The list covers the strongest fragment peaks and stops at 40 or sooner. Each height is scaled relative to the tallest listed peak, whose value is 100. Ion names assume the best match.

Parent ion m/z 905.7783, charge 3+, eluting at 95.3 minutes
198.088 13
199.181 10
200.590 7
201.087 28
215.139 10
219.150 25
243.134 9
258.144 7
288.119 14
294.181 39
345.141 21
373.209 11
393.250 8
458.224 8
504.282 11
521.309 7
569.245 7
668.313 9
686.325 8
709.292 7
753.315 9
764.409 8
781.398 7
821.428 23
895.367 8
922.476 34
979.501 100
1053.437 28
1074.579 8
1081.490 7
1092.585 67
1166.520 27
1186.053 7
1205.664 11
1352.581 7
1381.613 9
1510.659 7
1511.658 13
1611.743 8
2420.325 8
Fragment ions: y9 = 979.50, y10 = 1092.59, y2 = 294.18, y8 = 922.48, b10 = 1053.44, AE internal = 201.09, b11 = 1166.52, y7 = 821.43, GSAE internal = 345.14, SAE internal = 288.12, y4-NH3 = 504.28, y11 = 1205.66, EI-CO internal = 215.14, EI internal = 243.13, b14 = 1381.61, b8 = 753.32, y6 = 764.41, y3 = 393.25, y10-H2O = 1074.58, LGS internal = 258.14, y4 = 521.31, b15 = 1510.66
Top hit: SAPTHGSDNWLGSAEIIGTGGWQVFK
Confidence: 0.99
Modifications: none
Formula: C122H179N33O38
Monoisotopic mass: 2714.3089 Da
Matched intensity: 74%
Bond coverage: 13 of 25
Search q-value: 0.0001
Precursor neutral mass: 2714.313 Da
Stretches of unproven order: S1-D8, N9-W10, G12-A14, G21-W22, F25-K26

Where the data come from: Proteolysis was carried out with trypsin. Tandem mass spectra were obtained on Q Exactive.